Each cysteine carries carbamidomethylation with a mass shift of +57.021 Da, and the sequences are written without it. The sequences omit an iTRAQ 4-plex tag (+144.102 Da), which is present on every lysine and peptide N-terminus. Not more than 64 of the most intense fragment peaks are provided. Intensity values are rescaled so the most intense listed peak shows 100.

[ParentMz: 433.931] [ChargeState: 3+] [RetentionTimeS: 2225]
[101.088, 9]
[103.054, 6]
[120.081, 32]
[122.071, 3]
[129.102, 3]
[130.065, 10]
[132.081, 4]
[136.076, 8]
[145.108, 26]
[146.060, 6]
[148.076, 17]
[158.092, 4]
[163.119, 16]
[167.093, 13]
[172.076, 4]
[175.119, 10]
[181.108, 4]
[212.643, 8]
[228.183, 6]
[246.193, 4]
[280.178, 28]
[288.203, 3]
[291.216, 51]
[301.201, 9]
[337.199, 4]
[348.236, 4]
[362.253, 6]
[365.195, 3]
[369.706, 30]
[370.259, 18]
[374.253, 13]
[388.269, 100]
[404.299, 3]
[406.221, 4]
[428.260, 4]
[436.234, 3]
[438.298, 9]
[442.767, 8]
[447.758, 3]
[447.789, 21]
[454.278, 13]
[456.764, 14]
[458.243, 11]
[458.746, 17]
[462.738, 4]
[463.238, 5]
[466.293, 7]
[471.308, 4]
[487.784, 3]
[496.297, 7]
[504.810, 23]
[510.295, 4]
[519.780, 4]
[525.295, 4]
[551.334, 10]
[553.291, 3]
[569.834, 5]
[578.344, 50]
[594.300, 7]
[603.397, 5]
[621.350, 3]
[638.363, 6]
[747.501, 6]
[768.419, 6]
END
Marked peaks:
291.22: y1+
388.27: y2+
747.50: y4+
374.25: y4++
447.79: y5++
504.81: y6++
406.22: b2+
553.29: b3+
456.76: b5++
370.26: y2-H2O+
496.30: y6-NH3++
447.76: b5-H2O++
525.30: a3+
428.26: prec-NH3+++
621.35: int. NFSK
120.08: F immonium
145.11: cleaved tag
Plausible peptides:
- FNFSKPK - 99%
Chemical formula: C54[13C]9H98N13[15N]3O13; Matched intensity: 45%; Cleavages seen: 5 of 6; From protein: Neuroblast differentiation-associated protein AHNAK (AHNAK, Q09666); Protein positions: 5717-5723; Protein's organism: Homo sapiens; Measured neutral mass: 1298.771 Da

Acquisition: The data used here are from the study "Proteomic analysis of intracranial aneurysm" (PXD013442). Biological source: Homo sapiens. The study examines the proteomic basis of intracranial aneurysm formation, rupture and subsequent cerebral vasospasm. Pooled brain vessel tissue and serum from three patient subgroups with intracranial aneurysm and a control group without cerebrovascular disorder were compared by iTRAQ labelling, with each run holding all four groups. Conditions of this sample: material: brain vessel tissue; groups in itraq mix: control and three intracranial aneurysm subgroups (pooled). The digest was prepared with trypsin. Acquisition details: instrument LTQ Orbitrap, fragmentation HCD.